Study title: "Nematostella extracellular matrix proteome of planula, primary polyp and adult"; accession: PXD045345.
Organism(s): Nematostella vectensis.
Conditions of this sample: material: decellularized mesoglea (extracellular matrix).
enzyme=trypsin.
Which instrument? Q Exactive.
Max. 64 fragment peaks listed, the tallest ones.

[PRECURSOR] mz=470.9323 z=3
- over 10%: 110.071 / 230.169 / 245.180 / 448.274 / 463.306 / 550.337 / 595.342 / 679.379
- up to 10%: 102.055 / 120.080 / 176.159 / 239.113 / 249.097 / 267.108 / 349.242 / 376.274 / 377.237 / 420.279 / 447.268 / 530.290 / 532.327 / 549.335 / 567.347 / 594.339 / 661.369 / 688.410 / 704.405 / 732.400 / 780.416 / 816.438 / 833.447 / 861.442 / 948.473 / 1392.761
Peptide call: [TMT6plex]-FAFHESSK[TMT6plex]
Match confidence: firm, 99%
PTMs: a TMT 6/10/11-plex tag on the N-terminus and a TMT 6/10/11-plex tag on K8
Chemical formula: C60[13C]8H101N13[15N]2O17
Monoisotopic mass: 1409.7709 Da
Mass error: +3.0 ppm
Cleavages seen: 7 of 7
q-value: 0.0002
Observed mass: 1409.775 Da
Stretches of unproven order: none
Fragment matches: 102.055 imm(E) | 110.071 imm(H) | 120.080 imm(F) | 230.169 whole tag | 239.113 int(HE-28) | 249.097 int(HE-18) | 267.108 int(HE) | 349.242 a1 | 376.274 y1 | 377.237 b1 | 420.279 a2 | 448.274 b2 | 463.306 y2 | 532.327 y3-18 | 550.337 y3 | 567.347 a3 | 595.342 b3 | 661.369 y4-18 | 679.379 y4 | 704.405 a4 | 732.400 b4 | 816.438 y5 | 833.447 a5 | 861.442 b5 | 948.473 b6